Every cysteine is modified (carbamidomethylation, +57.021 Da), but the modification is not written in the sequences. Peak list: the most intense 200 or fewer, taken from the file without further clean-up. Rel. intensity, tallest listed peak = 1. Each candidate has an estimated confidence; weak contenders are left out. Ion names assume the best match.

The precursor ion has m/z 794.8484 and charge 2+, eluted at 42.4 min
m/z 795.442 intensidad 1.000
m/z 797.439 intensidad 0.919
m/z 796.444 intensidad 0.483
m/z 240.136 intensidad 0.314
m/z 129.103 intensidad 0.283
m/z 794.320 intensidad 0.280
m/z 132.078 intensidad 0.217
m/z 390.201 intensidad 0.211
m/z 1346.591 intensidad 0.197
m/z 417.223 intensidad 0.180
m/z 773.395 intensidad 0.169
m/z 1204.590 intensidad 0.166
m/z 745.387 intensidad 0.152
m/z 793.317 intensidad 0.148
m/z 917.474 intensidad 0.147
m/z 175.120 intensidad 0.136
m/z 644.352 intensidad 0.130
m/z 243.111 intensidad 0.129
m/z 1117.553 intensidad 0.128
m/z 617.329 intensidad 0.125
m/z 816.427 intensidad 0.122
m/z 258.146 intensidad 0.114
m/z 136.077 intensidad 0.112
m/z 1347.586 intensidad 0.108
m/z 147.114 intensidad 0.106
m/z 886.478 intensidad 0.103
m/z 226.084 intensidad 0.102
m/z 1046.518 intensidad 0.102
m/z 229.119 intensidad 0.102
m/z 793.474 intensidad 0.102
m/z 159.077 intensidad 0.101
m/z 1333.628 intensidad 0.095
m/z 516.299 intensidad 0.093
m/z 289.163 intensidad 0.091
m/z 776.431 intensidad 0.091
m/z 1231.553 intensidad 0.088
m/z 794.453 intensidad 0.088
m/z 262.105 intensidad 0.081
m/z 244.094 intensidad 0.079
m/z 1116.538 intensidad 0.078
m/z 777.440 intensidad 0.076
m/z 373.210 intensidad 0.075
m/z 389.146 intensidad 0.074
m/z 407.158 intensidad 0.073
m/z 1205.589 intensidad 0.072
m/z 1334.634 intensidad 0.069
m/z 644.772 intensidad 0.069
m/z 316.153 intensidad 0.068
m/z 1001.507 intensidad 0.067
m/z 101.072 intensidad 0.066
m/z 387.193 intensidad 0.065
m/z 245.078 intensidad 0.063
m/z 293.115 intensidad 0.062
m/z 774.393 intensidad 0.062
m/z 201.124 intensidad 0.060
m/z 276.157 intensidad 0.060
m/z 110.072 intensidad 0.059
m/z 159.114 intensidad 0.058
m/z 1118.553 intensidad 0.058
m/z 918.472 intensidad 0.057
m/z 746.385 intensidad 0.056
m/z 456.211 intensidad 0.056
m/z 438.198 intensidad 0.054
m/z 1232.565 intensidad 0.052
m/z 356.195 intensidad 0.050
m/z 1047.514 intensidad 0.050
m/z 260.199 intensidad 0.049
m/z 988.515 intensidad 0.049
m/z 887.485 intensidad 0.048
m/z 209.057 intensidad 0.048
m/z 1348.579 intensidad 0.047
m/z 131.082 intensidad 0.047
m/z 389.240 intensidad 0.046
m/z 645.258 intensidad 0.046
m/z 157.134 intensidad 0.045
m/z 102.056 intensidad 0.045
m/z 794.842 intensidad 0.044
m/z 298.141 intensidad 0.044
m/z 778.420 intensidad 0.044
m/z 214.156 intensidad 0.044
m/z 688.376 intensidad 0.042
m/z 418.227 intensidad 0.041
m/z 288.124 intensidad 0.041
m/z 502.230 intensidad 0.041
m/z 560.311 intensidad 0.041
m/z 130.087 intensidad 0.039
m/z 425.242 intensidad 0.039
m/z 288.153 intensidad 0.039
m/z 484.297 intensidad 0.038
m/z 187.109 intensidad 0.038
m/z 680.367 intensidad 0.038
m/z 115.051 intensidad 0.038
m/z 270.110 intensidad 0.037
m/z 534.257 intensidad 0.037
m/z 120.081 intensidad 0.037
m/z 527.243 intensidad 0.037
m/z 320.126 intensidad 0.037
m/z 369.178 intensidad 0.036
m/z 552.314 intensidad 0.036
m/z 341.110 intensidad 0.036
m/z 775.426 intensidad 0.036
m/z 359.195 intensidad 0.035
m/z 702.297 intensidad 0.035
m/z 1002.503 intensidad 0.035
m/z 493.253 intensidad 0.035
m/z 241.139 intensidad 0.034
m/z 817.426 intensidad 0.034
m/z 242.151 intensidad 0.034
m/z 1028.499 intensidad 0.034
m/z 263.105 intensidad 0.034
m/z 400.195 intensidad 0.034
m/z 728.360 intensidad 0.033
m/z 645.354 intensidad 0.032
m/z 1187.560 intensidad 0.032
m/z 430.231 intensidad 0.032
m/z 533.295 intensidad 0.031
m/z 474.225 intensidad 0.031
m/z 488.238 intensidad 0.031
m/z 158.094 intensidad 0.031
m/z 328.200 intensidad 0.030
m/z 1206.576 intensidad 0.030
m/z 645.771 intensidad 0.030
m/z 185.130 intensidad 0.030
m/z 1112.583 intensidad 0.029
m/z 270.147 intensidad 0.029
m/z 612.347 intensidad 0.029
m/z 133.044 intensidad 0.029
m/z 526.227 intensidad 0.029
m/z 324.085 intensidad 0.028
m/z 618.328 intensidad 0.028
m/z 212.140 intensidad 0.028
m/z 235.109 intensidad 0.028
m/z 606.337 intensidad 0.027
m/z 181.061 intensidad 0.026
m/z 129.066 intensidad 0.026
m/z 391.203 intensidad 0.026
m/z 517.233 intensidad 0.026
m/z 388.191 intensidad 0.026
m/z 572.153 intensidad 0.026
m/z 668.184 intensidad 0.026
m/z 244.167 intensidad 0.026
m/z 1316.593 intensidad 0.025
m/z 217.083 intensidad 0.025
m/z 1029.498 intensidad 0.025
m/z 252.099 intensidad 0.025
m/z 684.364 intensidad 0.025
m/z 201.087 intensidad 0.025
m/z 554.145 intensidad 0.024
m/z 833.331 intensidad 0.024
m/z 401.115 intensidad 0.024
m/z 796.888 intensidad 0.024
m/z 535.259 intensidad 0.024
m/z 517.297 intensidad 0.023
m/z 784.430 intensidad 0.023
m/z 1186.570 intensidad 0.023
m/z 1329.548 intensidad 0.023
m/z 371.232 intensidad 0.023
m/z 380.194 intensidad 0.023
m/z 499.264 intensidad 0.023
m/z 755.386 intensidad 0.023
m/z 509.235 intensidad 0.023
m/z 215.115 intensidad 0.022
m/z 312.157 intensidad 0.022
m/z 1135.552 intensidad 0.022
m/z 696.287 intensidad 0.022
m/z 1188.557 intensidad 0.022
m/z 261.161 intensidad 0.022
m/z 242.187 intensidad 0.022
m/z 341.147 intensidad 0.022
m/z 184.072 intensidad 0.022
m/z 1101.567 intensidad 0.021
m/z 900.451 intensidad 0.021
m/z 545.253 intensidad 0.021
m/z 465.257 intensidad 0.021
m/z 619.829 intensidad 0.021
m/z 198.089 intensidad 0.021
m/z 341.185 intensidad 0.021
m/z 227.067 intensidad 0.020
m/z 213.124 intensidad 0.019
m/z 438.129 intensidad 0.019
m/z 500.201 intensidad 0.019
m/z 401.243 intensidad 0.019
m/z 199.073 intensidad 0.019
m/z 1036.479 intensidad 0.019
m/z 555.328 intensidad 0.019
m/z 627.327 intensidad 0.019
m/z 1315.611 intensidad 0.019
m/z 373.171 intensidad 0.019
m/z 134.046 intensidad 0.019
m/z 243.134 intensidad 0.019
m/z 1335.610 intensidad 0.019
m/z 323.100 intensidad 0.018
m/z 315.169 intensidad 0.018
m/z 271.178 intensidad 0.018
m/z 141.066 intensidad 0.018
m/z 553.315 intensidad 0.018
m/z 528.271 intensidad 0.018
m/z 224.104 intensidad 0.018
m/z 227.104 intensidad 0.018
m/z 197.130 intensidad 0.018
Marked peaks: 175.120 y1 +R | 289.163 y2 +N | 417.223 y3 +Q | 516.299 y4 +V | 644.352 y5 +Q | 773.395 y6 +E | 886.478 y7 +L | 1001.507 y8 +D | 1116.538 y9 +D | 1231.553 y10 +D | 1346.591 y11 +D | 243.111 b2 +NQ | 158.094 y1-NH3 | 400.195 y3-NH3 | 499.264 y4-NH3 | 627.327 y5-NH3 | 755.386 y6-H2O | 1329.548 y11-NH3 | 226.084 b2-NH3 | 341.110 b3-NH3 | 215.115 a2 | 356.195 int QVQ | 101.072 Imm-Q | 102.056 Imm-E | 418.227 y3 13C | 645.354 y5 13C | 774.393 y6 13C | 887.485 y7 13C | 1002.503 y8 13C | 1232.565 y10 13C | 1347.586 y11 13C | 1348.579 y11 13C2
Candidate: NQDDDDLEQVQNR
Chance of being right: 99%
Runners-up: -
PTMs: none
Mass error: +3.9 ppm
Explained intensity: 18%
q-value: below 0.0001
Organism: Candida albicans
Observed mass: 1587.682 Da
Order not fixed by the main ion series: N1-Q2

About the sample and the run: In terms of species, the sample is from Candida albicans. Sample details: material: isolated mitochondria; extract: FASP trypsin digest. Proteins were digested with trypsin. How were the spectra acquired? On LTQ Orbitrap Elite, using HCD.